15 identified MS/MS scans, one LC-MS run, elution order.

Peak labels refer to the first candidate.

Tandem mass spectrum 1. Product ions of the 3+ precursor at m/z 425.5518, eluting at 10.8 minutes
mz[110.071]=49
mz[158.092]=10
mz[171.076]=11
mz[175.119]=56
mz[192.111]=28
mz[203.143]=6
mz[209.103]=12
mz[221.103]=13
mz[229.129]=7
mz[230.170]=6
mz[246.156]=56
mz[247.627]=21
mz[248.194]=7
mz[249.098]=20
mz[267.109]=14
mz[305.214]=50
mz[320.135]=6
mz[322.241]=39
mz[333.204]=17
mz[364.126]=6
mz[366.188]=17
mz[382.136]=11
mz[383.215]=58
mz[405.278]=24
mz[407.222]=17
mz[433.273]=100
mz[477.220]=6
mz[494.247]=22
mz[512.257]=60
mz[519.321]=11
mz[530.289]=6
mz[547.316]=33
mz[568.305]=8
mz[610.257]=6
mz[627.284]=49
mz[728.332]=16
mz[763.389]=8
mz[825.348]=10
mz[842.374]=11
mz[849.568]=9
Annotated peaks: y1 +R 175.119, y2 +A 246.156, y3 +H 383.215, y3^2 192.111, y4 +E 512.257, y5 +D 627.284, y6 +T 728.332, y7 +N 842.374, b1 +[TMTpro]-Q 433.273, b2 +N 547.316, b4 +TD 763.389, y1-NH3 158.092, y2-NH3 229.129, y3-NH3 366.188, y4-H2O 494.247, y4-H2O^2 247.627, y5-NH3 610.257, y7-NH3 825.348, b2-NH3 530.289, a1 405.278, a2 519.321, internal HA 209.103, internal EH-H2O 249.098, internal EH 267.109, internal DEH-H2O 364.126, internal DEH 382.136, imm. H 110.071, cleaved tag 305.214
Best candidate: [TMTpro]-QNTDEHAR - confident
Theoretical neutral mass: 1273.6336 Da
Species: Mus musculus

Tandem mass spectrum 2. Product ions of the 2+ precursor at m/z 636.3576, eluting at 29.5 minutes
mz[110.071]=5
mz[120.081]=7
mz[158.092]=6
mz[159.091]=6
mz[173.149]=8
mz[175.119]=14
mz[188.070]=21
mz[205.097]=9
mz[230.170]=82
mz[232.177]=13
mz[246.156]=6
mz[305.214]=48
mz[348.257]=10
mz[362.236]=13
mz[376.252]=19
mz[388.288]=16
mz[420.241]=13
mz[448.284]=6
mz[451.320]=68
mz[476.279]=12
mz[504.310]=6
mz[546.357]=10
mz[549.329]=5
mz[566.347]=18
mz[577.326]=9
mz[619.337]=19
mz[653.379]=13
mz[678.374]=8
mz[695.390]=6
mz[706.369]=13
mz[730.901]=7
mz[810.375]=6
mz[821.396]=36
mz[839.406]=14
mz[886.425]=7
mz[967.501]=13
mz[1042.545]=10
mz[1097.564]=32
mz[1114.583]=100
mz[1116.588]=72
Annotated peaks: y1 +K[TMTpro] 451.320, y2 +D 566.347, y3 +S 653.379, b1 +[TMTpro]-G 362.236, b4 +ADA 619.337, b5 +S 706.369, b6 +D 821.396, a5 678.374, cleaved tag 305.214
Best candidate: [TMTpro]-GADASDK[TMTpro] - probable
Theoretical neutral mass: 1270.7014 Da
Species: Mus musculus

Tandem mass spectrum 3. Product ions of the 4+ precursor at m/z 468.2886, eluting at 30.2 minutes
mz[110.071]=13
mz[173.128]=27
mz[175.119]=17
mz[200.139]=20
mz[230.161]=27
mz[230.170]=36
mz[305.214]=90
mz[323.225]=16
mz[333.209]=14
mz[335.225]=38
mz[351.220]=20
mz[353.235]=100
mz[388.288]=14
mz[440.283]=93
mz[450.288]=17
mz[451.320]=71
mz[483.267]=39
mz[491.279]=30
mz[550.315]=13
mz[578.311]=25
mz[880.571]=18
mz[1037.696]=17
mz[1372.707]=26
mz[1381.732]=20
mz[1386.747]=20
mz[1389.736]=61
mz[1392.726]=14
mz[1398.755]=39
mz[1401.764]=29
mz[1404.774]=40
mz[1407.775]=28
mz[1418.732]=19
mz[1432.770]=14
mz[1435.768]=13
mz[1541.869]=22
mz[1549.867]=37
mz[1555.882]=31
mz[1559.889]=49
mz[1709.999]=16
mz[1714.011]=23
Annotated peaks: y1 +K[TMTpro] 451.320, y4 +PGK[TMTpro] 1037.696, b2 +[TMTpro]-GE 491.279, cleaved tag 305.214
Best candidate: [TMTpro]-GEEGRPGK[TMTpro]K[TMTpro] - probable
Theoretical neutral mass: 1869.1254 Da
Species: Mus musculus

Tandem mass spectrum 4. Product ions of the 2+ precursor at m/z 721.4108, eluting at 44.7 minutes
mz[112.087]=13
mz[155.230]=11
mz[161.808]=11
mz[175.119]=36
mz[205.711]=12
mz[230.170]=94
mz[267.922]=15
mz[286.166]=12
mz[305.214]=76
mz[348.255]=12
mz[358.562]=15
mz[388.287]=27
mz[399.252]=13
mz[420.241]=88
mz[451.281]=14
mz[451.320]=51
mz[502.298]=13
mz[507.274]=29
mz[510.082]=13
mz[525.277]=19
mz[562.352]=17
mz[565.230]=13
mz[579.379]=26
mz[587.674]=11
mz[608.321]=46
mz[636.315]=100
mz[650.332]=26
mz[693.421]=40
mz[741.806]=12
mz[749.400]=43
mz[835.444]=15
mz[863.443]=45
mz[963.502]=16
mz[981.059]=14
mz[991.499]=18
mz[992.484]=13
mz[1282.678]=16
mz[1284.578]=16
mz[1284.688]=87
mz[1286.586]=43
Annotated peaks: y1 +K[TMTpro] 451.320, y2 +Q 579.379, y3 +N 693.421, b1 +[TMTpro]-D 420.241, b2 +S 507.274, b3 +E 636.315, b4 +L 749.400, b5 +N 863.443, b6 +Q 991.499, y2-NH3 562.352, a3 608.321, a5 835.444, a6 963.502, cleaved tag 305.214
Best candidate: [TMTpro]-DSELNQK[TMTpro] - confident
Theoretical neutral mass: 1440.8070 Da
Species: Mus musculus

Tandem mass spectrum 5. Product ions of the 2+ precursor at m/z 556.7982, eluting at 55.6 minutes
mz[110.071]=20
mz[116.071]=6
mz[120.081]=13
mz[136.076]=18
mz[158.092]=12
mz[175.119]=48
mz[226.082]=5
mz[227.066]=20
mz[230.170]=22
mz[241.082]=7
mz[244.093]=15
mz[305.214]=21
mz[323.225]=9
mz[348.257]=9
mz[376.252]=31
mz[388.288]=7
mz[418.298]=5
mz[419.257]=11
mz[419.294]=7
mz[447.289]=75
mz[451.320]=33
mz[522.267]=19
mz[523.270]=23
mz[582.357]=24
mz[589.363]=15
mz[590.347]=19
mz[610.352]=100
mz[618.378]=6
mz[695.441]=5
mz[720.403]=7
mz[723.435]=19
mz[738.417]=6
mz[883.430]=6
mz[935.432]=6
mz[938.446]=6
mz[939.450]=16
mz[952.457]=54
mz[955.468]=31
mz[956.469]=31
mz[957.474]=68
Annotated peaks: y1 +R 175.119, b1 +[TMTpro]-N 419.257, b3 +LG 589.363, b4 +M 720.403, y1-NH3 158.092, cleaved tag 305.214
Best candidate: [TMTpro]-NLGMSMR - probable
Theoretical neutral mass: 1111.5803 Da
Species: Mus musculus

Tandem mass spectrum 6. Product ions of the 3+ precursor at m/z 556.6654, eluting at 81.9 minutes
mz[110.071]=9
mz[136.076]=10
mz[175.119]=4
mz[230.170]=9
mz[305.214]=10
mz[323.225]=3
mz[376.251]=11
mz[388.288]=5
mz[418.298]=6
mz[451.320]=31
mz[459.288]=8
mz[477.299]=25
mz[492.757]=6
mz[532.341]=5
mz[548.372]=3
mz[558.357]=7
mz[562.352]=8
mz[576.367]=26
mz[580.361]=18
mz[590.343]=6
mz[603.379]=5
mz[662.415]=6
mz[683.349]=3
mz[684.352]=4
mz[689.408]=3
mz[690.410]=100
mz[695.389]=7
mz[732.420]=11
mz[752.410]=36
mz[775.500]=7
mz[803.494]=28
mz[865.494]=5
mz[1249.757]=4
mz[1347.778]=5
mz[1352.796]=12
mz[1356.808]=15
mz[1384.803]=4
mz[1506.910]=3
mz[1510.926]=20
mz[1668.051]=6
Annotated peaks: y1 +K[TMTpro] 451.320, y2 +E 580.361, y3 +D 695.389, y4 +G 752.410, y5 +L 865.494, b1 +[TMTpro]-A 376.251, b2 +T 477.299, b3 +V 576.367, b4 +N 690.410, b5 +L 803.494, y2-H2O 562.352, b2-H2O 459.288, b3-H2O 558.357, a3 548.372, a4 662.415, a5 775.500, cleaved tag 305.214
Best candidate: [TMTpro]-ATVNLLGDEK[TMTpro] - confident
Theoretical neutral mass: 1666.9751 Da
Species: Mus musculus

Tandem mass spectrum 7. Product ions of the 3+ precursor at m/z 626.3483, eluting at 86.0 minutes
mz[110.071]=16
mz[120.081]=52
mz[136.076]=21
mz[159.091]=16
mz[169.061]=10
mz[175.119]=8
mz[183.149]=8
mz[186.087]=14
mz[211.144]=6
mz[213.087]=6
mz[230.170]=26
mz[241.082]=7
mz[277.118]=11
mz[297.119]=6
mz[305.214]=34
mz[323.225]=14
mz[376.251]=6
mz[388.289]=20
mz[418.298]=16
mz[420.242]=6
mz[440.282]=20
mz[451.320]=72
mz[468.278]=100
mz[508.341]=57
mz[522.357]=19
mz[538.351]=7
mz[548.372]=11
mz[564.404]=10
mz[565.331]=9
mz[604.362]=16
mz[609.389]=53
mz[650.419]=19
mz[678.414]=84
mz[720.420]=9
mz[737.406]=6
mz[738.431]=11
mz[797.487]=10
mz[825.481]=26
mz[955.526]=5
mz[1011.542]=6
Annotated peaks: y1 +K[TMTpro] 451.320, y2 +G 508.341, y3 +T 609.389, y4 +E 738.431, b1 +[TMTpro]-Y 468.278, b2 +P 565.331, b3 +L 678.414, b4 +F 825.481, b6 +EG 1011.542, y4-H2O 720.420, a1 440.282, a3 650.419, a4 797.487, internal PL-CO 183.149, internal GQ 186.087, internal PL 211.144, internal FE 277.118, imm. F 120.081, imm. Y 136.076, cleaved tag 305.214
Best candidate: [TMTpro]-YPLFEGQETGK[TMTpro] - confident
Theoretical neutral mass: 1876.0228 Da
Species: Mus musculus

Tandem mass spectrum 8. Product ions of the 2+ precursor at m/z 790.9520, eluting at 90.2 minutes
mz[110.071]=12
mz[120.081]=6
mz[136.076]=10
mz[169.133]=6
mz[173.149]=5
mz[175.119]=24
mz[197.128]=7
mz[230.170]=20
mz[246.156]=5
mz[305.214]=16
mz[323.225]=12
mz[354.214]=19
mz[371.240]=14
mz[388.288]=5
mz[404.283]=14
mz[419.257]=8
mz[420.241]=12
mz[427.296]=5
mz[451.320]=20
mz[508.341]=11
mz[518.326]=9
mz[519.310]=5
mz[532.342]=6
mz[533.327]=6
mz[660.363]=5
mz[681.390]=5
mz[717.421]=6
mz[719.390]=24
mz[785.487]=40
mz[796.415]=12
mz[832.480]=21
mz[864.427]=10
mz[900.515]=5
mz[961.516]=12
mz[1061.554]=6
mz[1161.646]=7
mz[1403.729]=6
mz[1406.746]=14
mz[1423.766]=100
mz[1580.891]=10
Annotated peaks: y1 +R 175.119, y3 +PV 371.240, y7 785.487, y8 +D 900.515, b1 +[TMTpro]-N 419.257, b2 +V 518.326, b3 +Y 681.390, b4 +D 796.415, y3-NH3 354.214, parent 1580.891, imm. Y 136.076, cleaved tag 305.214
Best candidate: [TMTpro]-NVYDLTSIPVR - confident
Theoretical neutral mass: 1579.8894 Da
Species: Mus musculus

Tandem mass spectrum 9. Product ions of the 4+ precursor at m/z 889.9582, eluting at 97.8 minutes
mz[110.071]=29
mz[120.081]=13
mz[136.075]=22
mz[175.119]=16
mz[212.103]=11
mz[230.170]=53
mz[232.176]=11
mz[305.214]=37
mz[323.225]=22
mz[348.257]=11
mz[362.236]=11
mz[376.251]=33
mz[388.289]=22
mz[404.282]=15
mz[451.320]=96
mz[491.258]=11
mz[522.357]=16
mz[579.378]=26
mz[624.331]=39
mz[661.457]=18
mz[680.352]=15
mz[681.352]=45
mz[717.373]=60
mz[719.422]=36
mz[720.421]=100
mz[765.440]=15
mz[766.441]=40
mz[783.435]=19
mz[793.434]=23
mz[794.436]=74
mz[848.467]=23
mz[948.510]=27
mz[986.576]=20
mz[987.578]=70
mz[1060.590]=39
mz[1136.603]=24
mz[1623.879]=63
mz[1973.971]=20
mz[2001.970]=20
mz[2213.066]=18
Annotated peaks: y1 +K[TMTpro] 451.320, y2 +A 522.357, y3 +G 579.378, y5 +GM[Oxidation] 783.435, b1 +[TMTpro]-A 376.251, b4 +PED 717.373, b16 2001.970, b18 +PN 2213.066, a1 348.257, a16 1973.971, imm. Y 136.075, cleaved tag 305.214
Best candidate: [TMTpro]-APEDPLSMSC[Carbamidomethyl]TRPPSAPNYLTAIGM[Oxidation]GAK[TMTpro] - probable
Theoretical neutral mass: 3555.8021 Da
Species: Mus musculus

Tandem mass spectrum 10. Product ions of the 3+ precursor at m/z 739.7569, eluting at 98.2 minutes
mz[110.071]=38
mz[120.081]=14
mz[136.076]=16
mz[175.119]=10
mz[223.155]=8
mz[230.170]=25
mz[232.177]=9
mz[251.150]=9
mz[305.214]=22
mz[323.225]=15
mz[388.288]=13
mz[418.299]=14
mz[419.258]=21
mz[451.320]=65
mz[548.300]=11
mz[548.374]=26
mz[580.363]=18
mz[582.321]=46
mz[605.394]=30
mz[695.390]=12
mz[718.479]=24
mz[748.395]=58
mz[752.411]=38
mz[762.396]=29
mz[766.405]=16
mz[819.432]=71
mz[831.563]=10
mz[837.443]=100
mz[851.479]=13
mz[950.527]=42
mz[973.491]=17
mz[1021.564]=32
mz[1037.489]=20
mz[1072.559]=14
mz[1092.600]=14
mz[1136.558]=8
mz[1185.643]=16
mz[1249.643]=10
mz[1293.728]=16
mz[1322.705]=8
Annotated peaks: y1 +K[TMTpro] 451.320, y2 +P 548.374, y3 +G 605.394, y4 +L 718.479, y5 +L 831.563, b1 +[TMTpro]-N 419.258, b2 +E 548.300, b4 +VD 762.396, b6 +M[Oxidation]Q 1037.489, b7 +V 1136.558, b8 +L 1249.643, b6-CH4SO 973.491, b7-CH4SO 1072.559, b8-CH4SO 1185.643, b9-CH4SO 1322.705, imm. H 110.071, cleaved tag 305.214
Best candidate: [TMTpro]-NEVDM[Oxidation]QVLHLLGPK[TMTpro] - confident
Theoretical neutral mass: 2216.2484 Da
Species: Mus musculus

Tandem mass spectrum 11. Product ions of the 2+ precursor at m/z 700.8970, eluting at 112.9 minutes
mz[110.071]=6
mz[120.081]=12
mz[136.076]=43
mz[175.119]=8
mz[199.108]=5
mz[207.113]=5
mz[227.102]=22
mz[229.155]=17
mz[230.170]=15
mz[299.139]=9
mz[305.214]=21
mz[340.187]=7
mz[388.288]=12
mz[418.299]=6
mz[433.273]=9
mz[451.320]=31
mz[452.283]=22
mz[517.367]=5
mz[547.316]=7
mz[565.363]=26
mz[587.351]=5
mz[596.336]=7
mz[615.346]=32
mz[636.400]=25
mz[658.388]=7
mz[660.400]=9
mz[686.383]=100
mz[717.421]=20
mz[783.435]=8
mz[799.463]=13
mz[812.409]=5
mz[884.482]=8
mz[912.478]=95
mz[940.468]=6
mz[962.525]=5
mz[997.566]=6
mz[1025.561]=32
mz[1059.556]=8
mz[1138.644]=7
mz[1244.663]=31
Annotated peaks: y1 +R 175.119, b1 +[TMTpro]-F 452.283, imm. F 120.081, cleaved tag 305.214
Best candidate: [TMTpro]-FNSFLEALR - probable
Theoretical neutral mass: 1399.7784 Da
Species: Mus musculus

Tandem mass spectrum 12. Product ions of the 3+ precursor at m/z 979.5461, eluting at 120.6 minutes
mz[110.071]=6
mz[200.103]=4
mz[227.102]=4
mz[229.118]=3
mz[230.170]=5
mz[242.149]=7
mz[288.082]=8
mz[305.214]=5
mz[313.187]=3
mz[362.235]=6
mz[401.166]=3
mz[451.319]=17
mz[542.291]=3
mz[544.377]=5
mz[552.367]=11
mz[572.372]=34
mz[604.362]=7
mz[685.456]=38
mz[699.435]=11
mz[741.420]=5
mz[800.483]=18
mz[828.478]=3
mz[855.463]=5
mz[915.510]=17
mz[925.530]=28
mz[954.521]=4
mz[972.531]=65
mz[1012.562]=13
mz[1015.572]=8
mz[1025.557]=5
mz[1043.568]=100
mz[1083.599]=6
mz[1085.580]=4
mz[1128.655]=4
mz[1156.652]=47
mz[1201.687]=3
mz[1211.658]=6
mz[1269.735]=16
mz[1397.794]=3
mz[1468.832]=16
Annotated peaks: y1 +K[TMTpro] 451.319, y2 +T 552.367, y3 +F 699.435, y4 +E 828.478, y5 +P 925.530, y6 +S 1012.562, y7 +A 1083.599, y9 +GA 1211.658, b1 +[TMTpro]-G 362.235, b3 +PL 572.372, b4 +L 685.456, b5 +D 800.483, b6 +D 915.510, b7 +G 972.531, b8 +A 1043.568, b9 +L 1156.652, b10 +L 1269.735, b11 +Q 1397.794, b12 +A 1468.832, b7-H2O 954.521, b8-H2O 1025.557, a3 544.377, a8 1015.572, a9 1128.655, internal QA 200.103, internal PE 227.102, internal LD 229.118, internal LQ 242.149, internal DDG 288.082, internal LQA 313.187, internal LDDG 401.166, cleaved tag 305.214
Best candidate: [TMTpro]-GPLLDDGALLQAVSAGAASPEFTK[TMTpro] - confident
Theoretical neutral mass: 2935.6152 Da
Species: Mus musculus

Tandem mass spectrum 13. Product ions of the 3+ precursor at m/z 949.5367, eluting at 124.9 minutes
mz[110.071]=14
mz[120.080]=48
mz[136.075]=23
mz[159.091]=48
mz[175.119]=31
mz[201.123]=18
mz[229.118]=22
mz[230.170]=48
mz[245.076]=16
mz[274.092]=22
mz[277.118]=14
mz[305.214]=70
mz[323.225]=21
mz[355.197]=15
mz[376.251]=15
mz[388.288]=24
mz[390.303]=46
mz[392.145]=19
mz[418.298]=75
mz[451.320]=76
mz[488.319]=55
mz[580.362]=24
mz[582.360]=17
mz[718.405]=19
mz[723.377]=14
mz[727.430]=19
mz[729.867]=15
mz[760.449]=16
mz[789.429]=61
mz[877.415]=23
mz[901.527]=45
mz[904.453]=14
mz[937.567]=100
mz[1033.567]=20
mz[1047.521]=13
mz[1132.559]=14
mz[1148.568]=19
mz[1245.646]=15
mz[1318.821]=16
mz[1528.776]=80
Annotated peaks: y1 +R 175.119, y4 +LVT 488.319, y6 +WD 789.429, y7 +D 904.453, y9 +VE 1132.559, y10 +L 1245.646, y12 +PW 1528.776, b1 +[TMTpro]-I 418.298, b6 1318.821, a1 390.303, internal PEELK[TMTpro] 901.527, imm. W 159.091, cleaved tag 305.214
Best candidate: [TMTpro]-IPEELK[TMTpro]PWLVEDWDLVTR - probable
Theoretical neutral mass: 2845.5875 Da
Species: Mus musculus

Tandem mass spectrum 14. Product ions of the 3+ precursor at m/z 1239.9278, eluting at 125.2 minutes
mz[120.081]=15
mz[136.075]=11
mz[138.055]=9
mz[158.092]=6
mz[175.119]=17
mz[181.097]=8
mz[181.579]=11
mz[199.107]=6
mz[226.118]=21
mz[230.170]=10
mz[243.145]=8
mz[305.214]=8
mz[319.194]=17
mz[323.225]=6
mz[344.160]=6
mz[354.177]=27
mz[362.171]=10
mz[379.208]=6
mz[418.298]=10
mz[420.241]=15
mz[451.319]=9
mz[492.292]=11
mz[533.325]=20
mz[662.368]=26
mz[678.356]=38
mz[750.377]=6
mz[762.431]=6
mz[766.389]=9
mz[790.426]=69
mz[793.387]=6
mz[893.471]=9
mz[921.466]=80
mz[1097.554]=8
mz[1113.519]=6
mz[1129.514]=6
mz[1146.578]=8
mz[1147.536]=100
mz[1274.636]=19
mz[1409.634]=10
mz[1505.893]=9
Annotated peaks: y1 +R 175.119, y3 +GF 379.208, y4 +L 492.292, y6 +GE 678.356, y7 +D 793.387, y10 +PQE 1147.536, y12 +FD 1409.634, b1 +[TMTpro]-D 420.241, b2 +I 533.325, b3 +E 662.368, b4 +Q 790.426, b5 +M 921.466, b7 +PQ 1146.578, b8 +Q 1274.636, y1-NH3 158.092, a4 762.431, a5 893.471, internal PT-H2O 181.097, internal PT 199.107, internal PQ 226.118, internal PTY-H2O 344.160, internal PQQ 354.177, internal PTY 362.171, imm. F 120.081, imm. Y 136.075, cleaved tag 305.214
Best candidate: [TMTpro]-DIEQMPQQPTYVQALFDFDPQEDGELGFR - confident
Theoretical neutral mass: 3716.7629 Da
Species: Mus musculus

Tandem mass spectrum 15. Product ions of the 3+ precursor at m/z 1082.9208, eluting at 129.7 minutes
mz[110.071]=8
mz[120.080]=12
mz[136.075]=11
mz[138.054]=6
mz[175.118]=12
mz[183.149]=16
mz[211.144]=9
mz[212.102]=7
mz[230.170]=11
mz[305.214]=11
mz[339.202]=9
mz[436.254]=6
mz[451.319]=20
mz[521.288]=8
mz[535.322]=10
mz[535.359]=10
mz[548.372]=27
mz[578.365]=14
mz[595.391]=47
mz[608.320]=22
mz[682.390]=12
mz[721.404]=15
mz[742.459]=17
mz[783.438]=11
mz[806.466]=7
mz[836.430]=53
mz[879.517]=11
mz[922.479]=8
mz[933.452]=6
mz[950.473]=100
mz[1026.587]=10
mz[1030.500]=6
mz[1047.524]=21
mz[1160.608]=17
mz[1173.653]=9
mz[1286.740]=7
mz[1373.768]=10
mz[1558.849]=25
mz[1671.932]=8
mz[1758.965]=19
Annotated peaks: y1 +R 175.118, y5 595.391, y6 +F 742.459, y7 +H 879.517, y8 +F 1026.587, y9 +F 1173.653, y10 +L 1286.740, y11 +S 1373.768, y13 +GQ 1558.849, y14 +L 1671.932, y15 +S 1758.965, b2 +[TMTpro]-SE 521.288, b3 +S 608.320, b4 +L 721.404, b5 +D 836.430, b6 +N 950.473, b7 +P 1047.524, b8 +I 1160.608, y5-NH3 578.365, b6-NH3 933.452, b7-NH3 1030.500, a6 922.479, internal PI-CO 183.149, internal PI 211.144, internal NP 212.102, internal PIQ 339.202, imm. H 110.071, imm. F 120.080, cleaved tag 305.214
Best candidate: [TMTpro]-SESLDNPIQTVSLGQSLFFHFPPLLR - confident
Theoretical neutral mass: 3245.7409 Da
Species: Mus musculus

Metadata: Sample: Mus musculus. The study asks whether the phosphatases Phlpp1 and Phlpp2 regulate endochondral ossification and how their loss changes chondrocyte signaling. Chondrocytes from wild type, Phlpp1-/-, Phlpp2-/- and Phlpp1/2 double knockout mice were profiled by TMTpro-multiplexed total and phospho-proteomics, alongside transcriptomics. Recorded for this sample: material: chondrocytes; extract: total protein (unenriched); fraction: 08. Proteins were digested with trypsin. Acquired on Orbitrap Fusion Lumos.